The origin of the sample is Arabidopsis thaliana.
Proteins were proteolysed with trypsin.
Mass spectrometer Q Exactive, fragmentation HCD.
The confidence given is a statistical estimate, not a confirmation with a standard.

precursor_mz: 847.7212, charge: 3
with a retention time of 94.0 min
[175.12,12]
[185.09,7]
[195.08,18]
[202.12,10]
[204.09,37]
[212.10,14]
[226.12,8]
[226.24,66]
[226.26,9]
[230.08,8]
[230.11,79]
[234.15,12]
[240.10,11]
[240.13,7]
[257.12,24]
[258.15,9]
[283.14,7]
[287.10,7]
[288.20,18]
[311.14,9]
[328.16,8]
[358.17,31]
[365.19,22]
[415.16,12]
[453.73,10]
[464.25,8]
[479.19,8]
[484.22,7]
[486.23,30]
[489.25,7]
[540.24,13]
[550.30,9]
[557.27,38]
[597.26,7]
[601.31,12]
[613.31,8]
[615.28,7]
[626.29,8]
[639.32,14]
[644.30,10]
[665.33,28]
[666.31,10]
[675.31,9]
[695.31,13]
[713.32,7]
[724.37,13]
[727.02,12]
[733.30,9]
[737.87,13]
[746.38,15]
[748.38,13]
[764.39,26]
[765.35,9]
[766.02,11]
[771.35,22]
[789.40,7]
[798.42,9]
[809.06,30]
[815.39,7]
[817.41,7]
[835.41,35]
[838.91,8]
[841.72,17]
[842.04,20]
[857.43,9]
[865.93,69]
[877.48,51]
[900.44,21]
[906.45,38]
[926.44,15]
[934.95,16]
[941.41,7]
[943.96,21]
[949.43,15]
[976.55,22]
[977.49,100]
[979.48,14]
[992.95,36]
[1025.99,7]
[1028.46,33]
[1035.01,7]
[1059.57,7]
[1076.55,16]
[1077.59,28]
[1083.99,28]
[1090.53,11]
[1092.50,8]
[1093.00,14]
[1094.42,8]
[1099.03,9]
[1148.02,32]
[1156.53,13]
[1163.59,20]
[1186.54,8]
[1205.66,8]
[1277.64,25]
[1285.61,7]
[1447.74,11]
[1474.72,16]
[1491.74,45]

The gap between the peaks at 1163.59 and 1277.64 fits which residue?
The separation is 114.05, consistent with asparagine (N) at residue mass 114.04.

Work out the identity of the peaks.
202.12 is a2, 212.10 is b2-H2O, 230.11 is b2, 234.15 is y2, 240.13 is internal-SVA-H2O, 257.12 is internal-QQ, 258.15 is internal-SVA, 328.16 is internal-QQA, 358.17 is b3, 365.19 is y3, 453.73 is y8++, 464.25 is y4, 486.23 is b4, 489.25 is y9++, 540.24 is b5-NH3, 557.27 is b5, 601.31 is y5, 626.29 is b6-H2O, 639.32 is y12++, 644.30 is b6, 713.32 is b7-H3PO4, 724.37 is y14++, 748.38 is y6, 771.35 is y22+++, 817.41 is y16++, 835.41 is y7, 841.72 is p-H2O+++, 842.04 is p-NH3+++, 857.43 is y17-NH3++, 865.93 is y17++, 900.44 is y18-H3PO4++, 906.45 is y8, 943.96 is y19-H3PO4++, 949.43 is y18++, 977.49 is y9, 979.48 is y20-H3PO4++, 992.95 is y19++, 1028.46 is y20++, 1076.55 is y10, 1083.99 is y21-NH3++, 1092.50 is y21++, 1093.00 is y21++ iso1, 1094.42 is b10, 1148.02 is y22-NH3++, 1156.53 is y22++, 1163.59 is y11, 1277.64 is y12, 1447.74 is y14

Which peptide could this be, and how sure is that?
TQQQASS[Phospho]PGEGLNSVAASFHVMSK (very high)